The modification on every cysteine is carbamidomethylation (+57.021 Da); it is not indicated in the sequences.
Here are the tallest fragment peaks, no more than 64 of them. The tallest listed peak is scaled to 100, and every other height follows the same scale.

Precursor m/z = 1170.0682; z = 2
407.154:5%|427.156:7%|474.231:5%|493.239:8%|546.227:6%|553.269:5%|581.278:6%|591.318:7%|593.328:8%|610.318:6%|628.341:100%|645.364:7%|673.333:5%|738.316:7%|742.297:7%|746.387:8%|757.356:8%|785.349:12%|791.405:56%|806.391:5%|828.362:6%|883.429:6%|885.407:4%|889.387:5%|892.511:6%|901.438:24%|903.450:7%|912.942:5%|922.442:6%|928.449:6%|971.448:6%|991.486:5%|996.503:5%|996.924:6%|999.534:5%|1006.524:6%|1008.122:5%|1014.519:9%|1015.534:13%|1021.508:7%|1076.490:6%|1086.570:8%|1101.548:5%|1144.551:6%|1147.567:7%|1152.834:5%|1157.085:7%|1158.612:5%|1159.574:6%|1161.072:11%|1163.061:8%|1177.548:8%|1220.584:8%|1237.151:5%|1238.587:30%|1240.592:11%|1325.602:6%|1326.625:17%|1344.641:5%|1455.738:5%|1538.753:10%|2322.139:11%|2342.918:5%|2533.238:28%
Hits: {"KDLYAN[Ammonia-loss]NVLSGGTTMYPGIADR": "20%", "KDLYANN[Ammonia-loss]VLSGGTTMYPGIADR": "20%"}
The fragments leave the site open.
Measured neutral mass: 2338.122 Da
Peak labels, assuming the first: 591.32 b5, 628.34 y6, 785.35 b7-NH3, 791.41 y7, 883.43 b8-H2O, 901.44 b8, 922.44 y8, 996.50 b9-H2O, 1014.52 b9, 1101.55 b10, 1161.07 parent-H2O++, 1220.58 y12-H2O, 1238.59 y12, 1325.60 y13

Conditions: Sample source (organism): Homo sapiens. Tissue ground in liquid nitrogen, lysed in Triton X-100 buffer with protease inhibitors, acetone precipitated, trypsin digested, reduced and alkylated, desalted on Strata X SPE; Khib peptide enrichment for the modification analysis; timsTOF Pro LC-MS/MS. Digest: trypsin. What were the spectra measured on? timsTOF Pro. These are deconvoluted peaks, so an ion of higher charge, the precursor included, can appear at its 1+ m/z.